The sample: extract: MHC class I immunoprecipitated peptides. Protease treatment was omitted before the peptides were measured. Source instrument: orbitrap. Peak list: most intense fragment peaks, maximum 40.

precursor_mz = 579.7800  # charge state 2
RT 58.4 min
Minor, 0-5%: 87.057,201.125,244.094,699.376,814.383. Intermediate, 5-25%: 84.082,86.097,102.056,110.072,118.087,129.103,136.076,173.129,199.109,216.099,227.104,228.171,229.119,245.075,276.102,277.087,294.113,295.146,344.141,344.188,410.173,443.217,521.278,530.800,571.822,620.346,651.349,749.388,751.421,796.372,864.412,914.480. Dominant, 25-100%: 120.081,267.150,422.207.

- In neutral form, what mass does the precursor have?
  The value is 1157.545 Da, the product of (m/z − 1.00728) and 2.

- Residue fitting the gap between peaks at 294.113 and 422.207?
  Spacing 128.094 -> lysine (K), residue mass 128.095.

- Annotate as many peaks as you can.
  y2 294.113 | y3 422.207 | y4 521.278 | y5 620.346 | y6 749.388 | y7 864.412 | b2 295.146 | b3 410.173 | y2-H2O 276.102 | y2-NH3 277.087 | a2 267.150 | int EV-CO 201.125 | int VK 228.171 | int EV 229.119 | int DEVV 443.217 | imm. K-NH3 84.082 | imm. E 102.056 | imm. F 120.081

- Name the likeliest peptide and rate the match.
    FFDEVVKQM[Oxidation] | very strong

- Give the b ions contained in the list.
  b2 and b3.

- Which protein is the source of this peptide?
  Coenzyme Q-binding protein COQ10 homolog B, mitochondrial (COQ10B, Q9H8M1), residues 200 to 208.